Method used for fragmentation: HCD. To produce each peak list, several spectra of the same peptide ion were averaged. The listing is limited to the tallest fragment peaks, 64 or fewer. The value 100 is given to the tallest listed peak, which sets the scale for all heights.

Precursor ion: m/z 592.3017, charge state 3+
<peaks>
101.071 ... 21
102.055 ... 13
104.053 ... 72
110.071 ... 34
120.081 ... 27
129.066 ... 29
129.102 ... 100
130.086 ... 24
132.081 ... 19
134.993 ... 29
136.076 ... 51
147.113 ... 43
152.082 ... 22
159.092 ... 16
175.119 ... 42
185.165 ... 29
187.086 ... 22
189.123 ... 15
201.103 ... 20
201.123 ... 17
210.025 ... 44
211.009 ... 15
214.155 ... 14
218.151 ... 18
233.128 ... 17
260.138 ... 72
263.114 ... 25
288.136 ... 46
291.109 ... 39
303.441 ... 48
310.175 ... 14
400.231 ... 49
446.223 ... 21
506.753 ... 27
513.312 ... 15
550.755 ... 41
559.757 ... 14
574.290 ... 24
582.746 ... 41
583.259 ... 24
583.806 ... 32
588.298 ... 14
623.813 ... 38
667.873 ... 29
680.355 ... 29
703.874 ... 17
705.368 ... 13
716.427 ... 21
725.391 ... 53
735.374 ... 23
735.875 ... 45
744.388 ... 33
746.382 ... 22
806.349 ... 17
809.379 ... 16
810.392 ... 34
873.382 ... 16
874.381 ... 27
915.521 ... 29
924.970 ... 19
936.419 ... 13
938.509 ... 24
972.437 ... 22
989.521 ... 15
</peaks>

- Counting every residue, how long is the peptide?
  15 amino acid residues.

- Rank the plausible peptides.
  TWQIAM[Oxidation]DGSQKLPQR - 0.99

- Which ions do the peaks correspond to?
  175.119: y1+
400.231: y3+
513.312: y4+
588.298: y10++
623.813: y11++
680.355: y12++
744.388: y13++
288.136: b2+
735.374: y13-H2O++
735.875: y13-NH3++
260.138: a2+
101.071: imm Q
104.053: imm M
159.092: imm W

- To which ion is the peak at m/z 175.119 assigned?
  For m/z 175.119, the assignment is y1+: the last residue (R), charge 1+.

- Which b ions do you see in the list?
  b2.

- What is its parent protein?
  D-mannonate oxidoreductase (uxuB, P39160), residues 367 to 381; it is shared, with other genes numbering 2.